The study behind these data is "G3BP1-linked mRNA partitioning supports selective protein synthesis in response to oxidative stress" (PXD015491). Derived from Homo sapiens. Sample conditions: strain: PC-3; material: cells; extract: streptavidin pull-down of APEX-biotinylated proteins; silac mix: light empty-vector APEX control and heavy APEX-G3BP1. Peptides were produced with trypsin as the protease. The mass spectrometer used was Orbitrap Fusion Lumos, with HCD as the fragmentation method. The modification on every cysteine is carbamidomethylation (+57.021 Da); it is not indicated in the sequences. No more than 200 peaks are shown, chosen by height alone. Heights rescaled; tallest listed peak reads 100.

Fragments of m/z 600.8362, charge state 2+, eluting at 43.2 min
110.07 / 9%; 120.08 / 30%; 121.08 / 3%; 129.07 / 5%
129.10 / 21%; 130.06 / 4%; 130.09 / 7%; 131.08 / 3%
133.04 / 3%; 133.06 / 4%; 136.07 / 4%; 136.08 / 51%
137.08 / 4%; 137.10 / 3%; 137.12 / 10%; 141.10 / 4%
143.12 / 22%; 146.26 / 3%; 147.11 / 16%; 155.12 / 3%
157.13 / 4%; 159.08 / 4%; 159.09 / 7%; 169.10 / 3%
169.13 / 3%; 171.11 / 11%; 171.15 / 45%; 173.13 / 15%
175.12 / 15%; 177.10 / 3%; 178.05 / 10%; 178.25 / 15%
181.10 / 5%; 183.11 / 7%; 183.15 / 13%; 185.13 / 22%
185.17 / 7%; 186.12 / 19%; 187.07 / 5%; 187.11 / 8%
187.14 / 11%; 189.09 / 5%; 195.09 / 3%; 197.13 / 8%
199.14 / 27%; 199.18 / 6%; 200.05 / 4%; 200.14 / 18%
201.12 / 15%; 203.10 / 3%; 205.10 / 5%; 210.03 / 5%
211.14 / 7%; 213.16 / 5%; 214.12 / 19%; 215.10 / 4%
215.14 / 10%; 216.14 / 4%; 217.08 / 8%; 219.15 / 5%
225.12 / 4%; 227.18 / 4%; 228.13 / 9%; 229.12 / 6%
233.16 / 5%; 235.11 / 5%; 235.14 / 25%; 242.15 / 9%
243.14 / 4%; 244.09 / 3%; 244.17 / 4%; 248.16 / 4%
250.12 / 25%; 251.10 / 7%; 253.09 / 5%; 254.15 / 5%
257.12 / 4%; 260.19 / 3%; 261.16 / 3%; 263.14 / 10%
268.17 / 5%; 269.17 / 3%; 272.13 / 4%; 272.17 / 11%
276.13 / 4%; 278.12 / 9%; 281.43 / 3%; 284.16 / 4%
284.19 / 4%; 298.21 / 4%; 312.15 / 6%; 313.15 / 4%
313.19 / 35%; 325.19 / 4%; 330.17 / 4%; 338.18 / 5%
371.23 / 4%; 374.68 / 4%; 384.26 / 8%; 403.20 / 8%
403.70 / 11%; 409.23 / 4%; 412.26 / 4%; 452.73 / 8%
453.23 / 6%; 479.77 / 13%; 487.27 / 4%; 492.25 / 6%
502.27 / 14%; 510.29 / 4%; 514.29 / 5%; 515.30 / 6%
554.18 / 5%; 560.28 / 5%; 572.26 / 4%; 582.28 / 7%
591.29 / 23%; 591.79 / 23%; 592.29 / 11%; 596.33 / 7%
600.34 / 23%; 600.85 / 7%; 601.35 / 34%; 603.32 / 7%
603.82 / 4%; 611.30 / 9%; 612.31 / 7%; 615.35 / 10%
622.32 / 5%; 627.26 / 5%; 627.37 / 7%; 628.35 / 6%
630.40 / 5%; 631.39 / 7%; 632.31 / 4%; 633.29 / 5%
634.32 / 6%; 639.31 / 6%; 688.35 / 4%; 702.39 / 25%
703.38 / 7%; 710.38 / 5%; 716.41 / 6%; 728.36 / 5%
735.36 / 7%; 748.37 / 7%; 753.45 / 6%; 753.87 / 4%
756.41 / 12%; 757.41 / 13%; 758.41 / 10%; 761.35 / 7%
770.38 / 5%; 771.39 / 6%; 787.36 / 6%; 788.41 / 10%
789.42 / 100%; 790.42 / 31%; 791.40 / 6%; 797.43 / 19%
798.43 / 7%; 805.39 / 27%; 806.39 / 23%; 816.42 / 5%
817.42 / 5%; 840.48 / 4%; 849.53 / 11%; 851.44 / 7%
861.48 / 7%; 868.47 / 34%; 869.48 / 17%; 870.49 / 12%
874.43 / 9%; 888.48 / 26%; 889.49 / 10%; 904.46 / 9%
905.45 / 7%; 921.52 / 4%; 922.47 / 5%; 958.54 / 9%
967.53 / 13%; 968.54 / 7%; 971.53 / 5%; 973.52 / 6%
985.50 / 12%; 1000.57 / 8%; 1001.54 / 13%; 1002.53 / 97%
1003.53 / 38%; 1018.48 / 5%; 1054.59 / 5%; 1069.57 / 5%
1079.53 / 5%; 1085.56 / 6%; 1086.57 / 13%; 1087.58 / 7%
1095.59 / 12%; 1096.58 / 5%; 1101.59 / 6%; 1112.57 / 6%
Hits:
1. VVNVSSIMSVR[+10.0083] (near certain, 99%)
Mods: a heavy SILAC label on R11
Chemical formula: C44[13C]6H91N11[15N]4O16S
Theoretical neutral mass: 1199.6572 Da
Precursor error: +0.6 ppm
Explained intensity: 25%
Backbone bonds with an ion: 9 of 10
From protein: Carbonyl reductase [NADPH] 1 (CBR1, P16152)
Residues: 135-145
Observed mass: 1199.658 Da
Fragment ions: a_2 (171.15), y_1 (185.13), b_2 (199.14), y_2 (284.19), b_3 (313.19), a_4 (384.26), b_4 (412.26), y_4 (502.27), y_5 (615.35), y_6 (702.39), y_7 (789.42), y_7 13C (790.42), y_8 (888.48), y_8 13C (889.49), y_9-17 (985.50), y_9 (1002.53), y_9 13C (1003.53), y_10 (1101.59)